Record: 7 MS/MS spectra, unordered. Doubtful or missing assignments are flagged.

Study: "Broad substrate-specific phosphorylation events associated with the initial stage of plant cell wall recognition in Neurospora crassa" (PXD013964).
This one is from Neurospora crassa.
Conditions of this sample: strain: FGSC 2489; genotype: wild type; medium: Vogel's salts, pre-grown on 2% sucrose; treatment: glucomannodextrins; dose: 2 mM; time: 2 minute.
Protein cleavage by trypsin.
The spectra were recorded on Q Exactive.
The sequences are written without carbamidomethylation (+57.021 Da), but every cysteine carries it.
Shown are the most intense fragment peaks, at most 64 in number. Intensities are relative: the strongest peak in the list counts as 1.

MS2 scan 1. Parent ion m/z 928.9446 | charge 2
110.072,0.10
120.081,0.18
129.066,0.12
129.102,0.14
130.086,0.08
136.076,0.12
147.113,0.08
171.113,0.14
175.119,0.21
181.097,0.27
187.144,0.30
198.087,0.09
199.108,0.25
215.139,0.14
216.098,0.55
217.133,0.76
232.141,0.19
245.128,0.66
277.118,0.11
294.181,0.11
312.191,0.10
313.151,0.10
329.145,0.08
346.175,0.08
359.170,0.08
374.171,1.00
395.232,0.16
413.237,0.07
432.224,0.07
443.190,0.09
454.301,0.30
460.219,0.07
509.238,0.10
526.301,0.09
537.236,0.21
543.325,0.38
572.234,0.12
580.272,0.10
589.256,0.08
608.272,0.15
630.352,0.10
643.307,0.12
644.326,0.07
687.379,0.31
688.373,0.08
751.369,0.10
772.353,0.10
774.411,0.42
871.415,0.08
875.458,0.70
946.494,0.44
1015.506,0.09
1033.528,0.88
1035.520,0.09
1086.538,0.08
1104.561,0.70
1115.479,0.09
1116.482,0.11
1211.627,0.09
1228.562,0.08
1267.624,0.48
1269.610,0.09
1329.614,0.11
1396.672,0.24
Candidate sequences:
#1 TNPFEYASATSGSPTLGR selected as M+1 (99%)
PTMs: none
Matched intensity: 80%
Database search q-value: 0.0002
Annotation:
110.072,0.10 = none
120.081,0.18 = immonium F
129.066,0.12 = none
129.102,0.14 = none
130.086,0.08 = none
136.076,0.12 = immonium Y
147.113,0.08 = none
171.113,0.14 = int. LG
175.119,0.21 = y1
181.097,0.27 = int. PT-H2O
187.144,0.30 = int. TL-CO
198.087,0.09 = b2-H2O
199.108,0.25 = int. PT
215.139,0.14 = int. TL
216.098,0.55 = b2
217.133,0.76 = int. PF-CO
232.141,0.19 = y2
245.128,0.66 = int. PF
277.118,0.11 = int. FE
294.181,0.11 = int. PTL-H2O
312.191,0.10 = int. PTL
313.151,0.10 = b3
329.145,0.08 = int. SGSP
346.175,0.08 = none
359.170,0.08 = int. NPF
374.171,1.00 = int. PFE
395.232,0.16 = none
413.237,0.07 = none
432.224,0.07 = a4
443.190,0.09 = b4-NH3
454.301,0.30 = none
460.219,0.07 = b4
509.238,0.10 = none
526.301,0.09 = y5-NH3
537.236,0.21 = int. PFEY
543.325,0.38 = y5
572.234,0.12 = b5-NH3
580.272,0.10 = none
589.256,0.08 = b5
608.272,0.15 = int. PFEYA
630.352,0.10 = y6
643.307,0.12 = none
644.326,0.07 = none
687.379,0.31 = y7
688.373,0.08 = none
751.369,0.10 = none
772.353,0.10 = none
774.411,0.42 = y8
871.415,0.08 = none
875.458,0.70 = y9
946.494,0.44 = y10
1015.506,0.09 = none
1033.528,0.88 = y11
1035.520,0.09 = none
1086.538,0.08 = none
1104.561,0.70 = y12
1115.479,0.09 = none
1116.482,0.11 = none
1211.627,0.09 = none
1228.562,0.08 = none
1267.624,0.48 = y13
1269.610,0.09 = none
1329.614,0.11 = none
1396.672,0.24 = y14

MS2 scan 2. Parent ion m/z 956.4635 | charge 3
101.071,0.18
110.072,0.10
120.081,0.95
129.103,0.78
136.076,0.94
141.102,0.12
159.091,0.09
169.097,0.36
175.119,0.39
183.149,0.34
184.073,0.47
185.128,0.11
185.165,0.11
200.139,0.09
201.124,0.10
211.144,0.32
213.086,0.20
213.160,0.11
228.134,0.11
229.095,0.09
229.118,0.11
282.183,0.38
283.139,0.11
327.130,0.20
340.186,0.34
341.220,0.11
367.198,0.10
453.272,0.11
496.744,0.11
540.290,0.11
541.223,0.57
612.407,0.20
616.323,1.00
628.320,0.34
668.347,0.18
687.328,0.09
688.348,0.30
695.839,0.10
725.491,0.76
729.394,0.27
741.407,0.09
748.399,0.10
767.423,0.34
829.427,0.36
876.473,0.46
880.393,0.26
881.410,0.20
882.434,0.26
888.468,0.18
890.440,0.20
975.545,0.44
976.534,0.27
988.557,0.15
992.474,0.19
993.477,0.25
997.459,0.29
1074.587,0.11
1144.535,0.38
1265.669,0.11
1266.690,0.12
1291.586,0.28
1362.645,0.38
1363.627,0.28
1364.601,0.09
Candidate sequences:
#1 DGFKPANVYVAN(+0.98)NIAFFDDVQAFFR selected as M+1 (35%)
#2 DGFKPANVYVANNIAFFDDVQAFFR selected as M+2 (25%)
#3 DGFKPANVYVANN(+0.98)IAFFDDVQAFFR selected as M+1 (25%)
Deamidation and a 13C precursor both add about 1 Da.
Annotation under the best match:
101.071,0.18 = immonium Q
110.072,0.10 = none
120.081,0.95 = immonium F
129.103,0.78 = none
136.076,0.94 = immonium Y
141.102,0.12 = none
159.091,0.09 = none
169.097,0.36 = none
175.119,0.39 = y1
183.149,0.34 = none
184.073,0.47 = none
185.128,0.11 = none
185.165,0.11 = none
200.139,0.09 = none
201.124,0.10 = none
211.144,0.32 = none
213.086,0.20 = none
213.160,0.11 = none
228.134,0.11 = none
229.095,0.09 = none
229.118,0.11 = none
282.183,0.38 = none
283.139,0.11 = int. PAN
327.130,0.20 = none
340.186,0.34 = none
341.220,0.11 = none
367.198,0.10 = none
453.272,0.11 = none
496.744,0.11 = b9++
540.290,0.11 = y4
541.223,0.57 = none
612.407,0.20 = none
616.323,1.00 = none
628.320,0.34 = none
668.347,0.18 = y5
687.328,0.09 = b13-H2O++
688.348,0.30 = none
695.839,0.10 = none
725.491,0.76 = none
729.394,0.27 = none
741.407,0.09 = none
748.399,0.10 = none
767.423,0.34 = y6
829.427,0.36 = b8
876.473,0.46 = none
880.393,0.26 = none
881.410,0.20 = none
882.434,0.26 = y7
888.468,0.18 = none
890.440,0.20 = none
975.545,0.44 = none
976.534,0.27 = none
988.557,0.15 = none
992.474,0.19 = b9
993.477,0.25 = b9 isotope
997.459,0.29 = y8
1074.587,0.11 = none
1144.535,0.38 = y9
1265.669,0.11 = none
1266.690,0.12 = none
1291.586,0.28 = y10
1362.645,0.38 = y11
1363.627,0.28 = none
1364.601,0.09 = none

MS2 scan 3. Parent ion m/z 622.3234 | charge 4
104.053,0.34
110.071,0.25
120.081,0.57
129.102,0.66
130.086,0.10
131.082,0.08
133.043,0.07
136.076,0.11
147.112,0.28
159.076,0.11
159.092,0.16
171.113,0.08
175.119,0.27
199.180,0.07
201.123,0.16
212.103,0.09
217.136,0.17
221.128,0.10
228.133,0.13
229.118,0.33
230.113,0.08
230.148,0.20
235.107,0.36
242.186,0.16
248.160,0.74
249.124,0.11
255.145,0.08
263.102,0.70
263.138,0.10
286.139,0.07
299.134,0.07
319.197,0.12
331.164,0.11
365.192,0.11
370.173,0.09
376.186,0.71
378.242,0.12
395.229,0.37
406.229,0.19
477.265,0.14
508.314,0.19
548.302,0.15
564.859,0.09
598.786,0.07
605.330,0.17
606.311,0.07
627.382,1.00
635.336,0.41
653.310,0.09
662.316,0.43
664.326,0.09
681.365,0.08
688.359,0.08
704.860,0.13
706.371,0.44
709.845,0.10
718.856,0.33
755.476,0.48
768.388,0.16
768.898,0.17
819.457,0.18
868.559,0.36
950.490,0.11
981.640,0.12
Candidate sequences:
#1 VQHKPTWGTCAGLVMLASAASATK selected as M+1 (99%)
PTMs: only the fixed ones
Matched intensity: 43%
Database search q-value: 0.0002
Annotation:
104.053,0.34 = immonium M
110.071,0.25 = immonium H
120.081,0.57 = none
129.102,0.66 = y1-H2O
130.086,0.10 = y1-NH3
131.082,0.08 = none
133.043,0.07 = immonium C(cam)
136.076,0.11 = none
147.112,0.28 = y1
159.076,0.11 = none
159.092,0.16 = immonium W
171.113,0.08 = none
175.119,0.27 = none
199.180,0.07 = none
201.123,0.16 = none
212.103,0.09 = int. ASA-H2O
217.136,0.17 = none
221.128,0.10 = none
228.133,0.13 = b2
229.118,0.33 = none
230.113,0.08 = int. ASA
230.148,0.20 = y2-H2O
235.107,0.36 = none
242.186,0.16 = none
248.160,0.74 = y2
249.124,0.11 = none
255.145,0.08 = none
263.102,0.70 = none
263.138,0.10 = none
286.139,0.07 = none
299.134,0.07 = none
319.197,0.12 = y3
331.164,0.11 = none
365.192,0.11 = b3
370.173,0.09 = none
376.186,0.71 = none
378.242,0.12 = none
395.229,0.37 = none
406.229,0.19 = y4
477.265,0.14 = y5
508.314,0.19 = none
548.302,0.15 = y6
564.859,0.09 = none
598.786,0.07 = none
605.330,0.17 = none
606.311,0.07 = none
627.382,1.00 = none
635.336,0.41 = y7
653.310,0.09 = b12-H2O++
662.316,0.43 = b12++
664.326,0.09 = none
681.365,0.08 = none
688.359,0.08 = y8-H2O
704.860,0.13 = none
706.371,0.44 = y8
709.845,0.10 = b13-H2O++
718.856,0.33 = b13++
755.476,0.48 = none
768.388,0.16 = b14++
768.898,0.17 = none
819.457,0.18 = y9
868.559,0.36 = none
950.490,0.11 = y10
981.640,0.12 = none

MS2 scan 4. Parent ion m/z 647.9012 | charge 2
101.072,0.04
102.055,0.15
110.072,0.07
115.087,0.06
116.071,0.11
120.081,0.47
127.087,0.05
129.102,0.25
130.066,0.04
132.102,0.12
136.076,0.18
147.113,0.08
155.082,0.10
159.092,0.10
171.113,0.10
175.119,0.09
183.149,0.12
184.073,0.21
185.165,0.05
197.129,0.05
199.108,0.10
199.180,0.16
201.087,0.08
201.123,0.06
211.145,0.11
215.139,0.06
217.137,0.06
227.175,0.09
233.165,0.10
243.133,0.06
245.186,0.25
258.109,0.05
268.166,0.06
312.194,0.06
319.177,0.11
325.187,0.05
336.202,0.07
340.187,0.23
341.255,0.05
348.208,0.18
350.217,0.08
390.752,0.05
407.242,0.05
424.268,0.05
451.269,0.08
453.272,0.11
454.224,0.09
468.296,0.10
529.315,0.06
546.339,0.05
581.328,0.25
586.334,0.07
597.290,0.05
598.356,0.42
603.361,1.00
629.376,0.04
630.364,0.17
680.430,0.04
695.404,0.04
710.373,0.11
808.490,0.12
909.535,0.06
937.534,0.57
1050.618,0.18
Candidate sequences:
#1 KVIE(+14.02)NPLELLL (85%)
PTMs: methylation on E4
Matched intensity: 36%
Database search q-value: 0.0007
Annotation:
101.072,0.04 = none
102.055,0.15 = immonium E
110.072,0.07 = none
115.087,0.06 = none
116.071,0.11 = none
120.081,0.47 = none
127.087,0.05 = none
129.102,0.25 = none
130.066,0.04 = none
132.102,0.12 = y1
136.076,0.18 = none
147.113,0.08 = none
155.082,0.10 = none
159.092,0.10 = none
171.113,0.10 = none
175.119,0.09 = none
183.149,0.12 = none
184.073,0.21 = none
185.165,0.05 = none
197.129,0.05 = none
199.108,0.10 = none
199.180,0.16 = none
201.087,0.08 = none
201.123,0.06 = none
211.145,0.11 = b2-NH3
215.139,0.06 = none
217.137,0.06 = none
227.175,0.09 = y2-H2O
233.165,0.10 = none
243.133,0.06 = none
245.186,0.25 = y2
258.109,0.05 = none
268.166,0.06 = none
312.194,0.06 = none
319.177,0.11 = none
325.187,0.05 = int. NPL
336.202,0.07 = none
340.187,0.23 = int. PLE
341.255,0.05 = b3
348.208,0.18 = b6++
350.217,0.08 = none
390.752,0.05 = none
407.242,0.05 = none
424.268,0.05 = none
451.269,0.08 = none
453.272,0.11 = int. PLEL
454.224,0.09 = none
468.296,0.10 = none
529.315,0.06 = none
546.339,0.05 = none
581.328,0.25 = b5-NH3
586.334,0.07 = none
597.290,0.05 = none
598.356,0.42 = b5
603.361,1.00 = none
629.376,0.04 = none
630.364,0.17 = none
680.430,0.04 = none
695.404,0.04 = b6
710.373,0.11 = none
808.490,0.12 = b7
909.535,0.06 = a8
937.534,0.57 = b8
1050.618,0.18 = b9

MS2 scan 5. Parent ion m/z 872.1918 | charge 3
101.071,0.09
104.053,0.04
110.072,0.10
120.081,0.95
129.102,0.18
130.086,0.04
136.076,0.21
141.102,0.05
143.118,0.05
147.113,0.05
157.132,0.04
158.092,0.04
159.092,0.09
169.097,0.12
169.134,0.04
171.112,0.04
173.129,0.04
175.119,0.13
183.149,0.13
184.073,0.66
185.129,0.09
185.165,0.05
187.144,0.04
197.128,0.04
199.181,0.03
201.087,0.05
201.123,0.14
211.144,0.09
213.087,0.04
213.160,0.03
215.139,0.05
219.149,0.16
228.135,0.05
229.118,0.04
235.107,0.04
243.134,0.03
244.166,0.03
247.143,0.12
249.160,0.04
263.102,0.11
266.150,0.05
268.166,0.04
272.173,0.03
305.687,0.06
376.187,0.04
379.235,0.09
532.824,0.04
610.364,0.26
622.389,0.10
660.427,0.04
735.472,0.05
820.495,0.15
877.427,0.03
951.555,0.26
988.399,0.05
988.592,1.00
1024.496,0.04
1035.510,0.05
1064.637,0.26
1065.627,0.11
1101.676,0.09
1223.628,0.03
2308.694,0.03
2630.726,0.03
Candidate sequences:
#1 LPGLLQISELFSTIIPAPIPVAPAR selected as M+1 (90%)
PTMs: none
Matched intensity: 62%
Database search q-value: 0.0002
Annotation:
101.071,0.09 = immonium Q
104.053,0.04 = none
110.072,0.10 = none
120.081,0.95 = immonium F
129.102,0.18 = none
130.086,0.04 = none
136.076,0.21 = none
141.102,0.05 = int. PA-CO
143.118,0.05 = int. GL-CO
147.113,0.05 = none
157.132,0.04 = none
158.092,0.04 = y1-NH3
159.092,0.09 = none
169.097,0.12 = int. PA
169.134,0.04 = int. PV-CO
171.112,0.04 = int. GL
173.129,0.04 = int. IS-CO
175.119,0.13 = y1
183.149,0.13 = a2
184.073,0.66 = none
185.129,0.09 = none
185.165,0.05 = none
187.144,0.04 = int. TI-CO
197.128,0.04 = int. PV
199.181,0.03 = none
201.087,0.05 = none
201.123,0.14 = int. IS
211.144,0.09 = b2
213.087,0.04 = none
213.160,0.03 = none
215.139,0.05 = int. TI
219.149,0.16 = none
228.135,0.05 = none
229.118,0.04 = none
235.107,0.04 = int. FS
243.134,0.03 = int. EL
244.166,0.03 = none
247.143,0.12 = none
249.160,0.04 = none
263.102,0.11 = none
266.150,0.05 = int. PAP
268.166,0.04 = b3
272.173,0.03 = none
305.687,0.06 = y6++
376.187,0.04 = none
379.235,0.09 = int. IPAP
532.824,0.04 = none
610.364,0.26 = y6
622.389,0.10 = b6
660.427,0.04 = none
735.472,0.05 = b7
820.495,0.15 = y8
877.427,0.03 = none
951.555,0.26 = b9
988.399,0.05 = none
988.592,1.00 = y10
1024.496,0.04 = none
1035.510,0.05 = none
1064.637,0.26 = b10
1065.627,0.11 = none
1101.676,0.09 = y11
1223.628,0.03 = none
2308.694,0.03 = none
2630.726,0.03 = none

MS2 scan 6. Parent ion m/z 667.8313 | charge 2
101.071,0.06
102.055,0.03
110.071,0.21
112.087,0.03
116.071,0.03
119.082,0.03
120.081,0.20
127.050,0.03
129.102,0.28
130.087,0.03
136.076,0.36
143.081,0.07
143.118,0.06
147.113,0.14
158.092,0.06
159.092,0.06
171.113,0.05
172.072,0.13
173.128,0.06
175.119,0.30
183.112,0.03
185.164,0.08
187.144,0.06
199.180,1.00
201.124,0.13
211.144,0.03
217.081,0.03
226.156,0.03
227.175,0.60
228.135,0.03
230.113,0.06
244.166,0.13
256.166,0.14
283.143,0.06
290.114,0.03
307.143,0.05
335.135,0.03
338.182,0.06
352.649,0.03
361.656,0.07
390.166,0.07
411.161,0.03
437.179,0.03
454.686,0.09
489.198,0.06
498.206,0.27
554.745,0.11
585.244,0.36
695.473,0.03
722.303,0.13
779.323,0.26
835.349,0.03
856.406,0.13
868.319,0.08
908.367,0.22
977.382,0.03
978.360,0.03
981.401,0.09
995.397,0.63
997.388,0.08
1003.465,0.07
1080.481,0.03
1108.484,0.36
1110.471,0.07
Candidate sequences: unidentified

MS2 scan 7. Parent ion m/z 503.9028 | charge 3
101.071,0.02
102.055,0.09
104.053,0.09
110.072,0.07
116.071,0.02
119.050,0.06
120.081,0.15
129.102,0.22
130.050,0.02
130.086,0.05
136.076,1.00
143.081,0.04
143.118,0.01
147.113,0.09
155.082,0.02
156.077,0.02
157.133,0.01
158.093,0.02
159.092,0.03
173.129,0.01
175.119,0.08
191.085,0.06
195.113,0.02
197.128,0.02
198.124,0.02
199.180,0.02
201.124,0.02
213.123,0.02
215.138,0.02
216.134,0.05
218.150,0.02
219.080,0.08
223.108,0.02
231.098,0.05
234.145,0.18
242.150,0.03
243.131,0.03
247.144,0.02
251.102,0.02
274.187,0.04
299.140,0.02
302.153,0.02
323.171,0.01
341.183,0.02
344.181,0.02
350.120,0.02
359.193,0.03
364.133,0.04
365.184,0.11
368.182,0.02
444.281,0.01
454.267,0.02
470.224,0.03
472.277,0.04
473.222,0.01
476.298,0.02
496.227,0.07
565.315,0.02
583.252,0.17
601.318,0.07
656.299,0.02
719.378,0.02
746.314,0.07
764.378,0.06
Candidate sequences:
#1 KSE(+14.02)LEYYSMMSK (80%)
#2 K(+14.02)SELEYYSMMSK (5%)
Positional isomers that this scan does not fully resolve.
Annotation under the best match:
101.071,0.02 = none
102.055,0.09 = immonium E
104.053,0.09 = immonium M
110.072,0.07 = none
116.071,0.02 = none
119.050,0.06 = none
120.081,0.15 = none
129.102,0.22 = y1-H2O
130.050,0.02 = none
130.086,0.05 = y1-NH3
136.076,1.00 = immonium Y
143.081,0.04 = none
143.118,0.01 = none
147.113,0.09 = y1
155.082,0.02 = none
156.077,0.02 = none
157.133,0.01 = none
158.093,0.02 = none
159.092,0.03 = none
173.129,0.01 = none
175.119,0.08 = none
191.085,0.06 = int. SM-CO
195.113,0.02 = none
197.128,0.02 = none
198.124,0.02 = b2-H2O
199.180,0.02 = none
201.124,0.02 = none
213.123,0.02 = none
215.138,0.02 = none
216.134,0.05 = b2
218.150,0.02 = none
219.080,0.08 = int. SM
223.108,0.02 = int. YS-CO
231.098,0.05 = int. SE(+14.02)
234.145,0.18 = y2
242.150,0.03 = none
243.131,0.03 = none
247.144,0.02 = none
251.102,0.02 = int. YS
274.187,0.04 = none
299.140,0.02 = none
302.153,0.02 = none
323.171,0.01 = none
341.183,0.02 = b3-H2O
344.181,0.02 = int. SE(+14.02)L
350.120,0.02 = int. SMM
359.193,0.03 = b3
364.133,0.04 = none
365.184,0.11 = y3
368.182,0.02 = none
444.281,0.01 = a4
454.267,0.02 = b4-H2O
470.224,0.03 = none
472.277,0.04 = b4
473.222,0.01 = int. SE(+14.02)LE
476.298,0.02 = none
496.227,0.07 = y4
565.315,0.02 = none
583.252,0.17 = y5
601.318,0.07 = b5
656.299,0.02 = none
719.378,0.02 = none
746.314,0.07 = y6
764.378,0.06 = b6